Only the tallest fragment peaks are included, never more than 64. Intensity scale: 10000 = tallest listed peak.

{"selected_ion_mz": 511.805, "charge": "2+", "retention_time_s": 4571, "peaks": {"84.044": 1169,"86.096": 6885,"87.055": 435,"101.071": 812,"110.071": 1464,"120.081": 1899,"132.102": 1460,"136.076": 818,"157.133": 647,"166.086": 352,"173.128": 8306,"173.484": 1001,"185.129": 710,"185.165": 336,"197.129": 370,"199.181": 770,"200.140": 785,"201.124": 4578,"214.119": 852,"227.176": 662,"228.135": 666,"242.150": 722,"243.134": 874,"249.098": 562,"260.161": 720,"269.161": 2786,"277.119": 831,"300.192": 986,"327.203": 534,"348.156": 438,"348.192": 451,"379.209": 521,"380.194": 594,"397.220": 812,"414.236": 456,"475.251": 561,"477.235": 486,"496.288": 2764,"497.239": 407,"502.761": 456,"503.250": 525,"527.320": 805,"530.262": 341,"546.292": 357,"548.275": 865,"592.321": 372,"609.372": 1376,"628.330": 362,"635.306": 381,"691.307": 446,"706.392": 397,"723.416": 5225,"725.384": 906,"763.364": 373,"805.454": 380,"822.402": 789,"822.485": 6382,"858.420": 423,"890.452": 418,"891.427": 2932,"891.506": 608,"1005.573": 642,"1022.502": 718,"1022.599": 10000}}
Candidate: SLVNIVQHI (99%)
Chemical formula: C46H79N13O13 | Monoisotopic mass: 1021.5920 Da | Intensity explained: 71% | Cleavages seen: 7 of 8 | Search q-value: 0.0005 | Protein: E3 ubiquitin-protein ligase Topors (TOPORS, Q9NS56) | Location: 313-321 | Protein's organism: Homo sapiens | Residues whose order the peaks leave open: S1-L2
Peak identities:
m/z 132.102: y1
m/z 269.161: y2
m/z 397.220: y3
m/z 496.288: y4
m/z 609.372: y5
m/z 723.416: y6
m/z 822.485: y7
m/z 201.124: b2
m/z 300.192: b3
m/z 414.236: b4
m/z 527.320: b5
m/z 891.506: b8
m/z 379.209: y3-H2O
m/z 380.194: y3-NH3
m/z 706.392: y6-NH3
m/z 805.454: y7-NH3
m/z 173.128: a2
m/z 1022.599: prec
m/z 200.140: internal NI-CO
m/z 214.119: internal VN
m/z 228.135: internal NI
m/z 327.203: internal LVN
m/z 84.044: imm(Q-NH3)
m/z 86.096: imm(L/I)
m/z 87.055: imm(N)
m/z 101.071: imm(Q)
m/z 110.071: imm(H)
Probably co-isolated: SLFEASQQL (2+), giving y2 260.161, b3 348.192, y4 475.251, b4 477.235, y5 546.292, b5 548.275, b6 635.306, b7 763.364, y7 822.402, b8 891.427

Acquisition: Organism(s): Homo sapiens. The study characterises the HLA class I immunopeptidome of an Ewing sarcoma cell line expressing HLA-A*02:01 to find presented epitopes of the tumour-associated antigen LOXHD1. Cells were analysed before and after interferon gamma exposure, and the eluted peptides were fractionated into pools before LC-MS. Sample conditions: run type: fraction series; strain: SK-N-MC expressing HLA-A*02:01; material: cells; health: Ewing sarcoma; treatment: untreated; extract: HLA class I peptides (bb7.2 immunoprecipitation); fraction: 2. Protease digestion: not performed. The instrument was Orbitrap Fusion.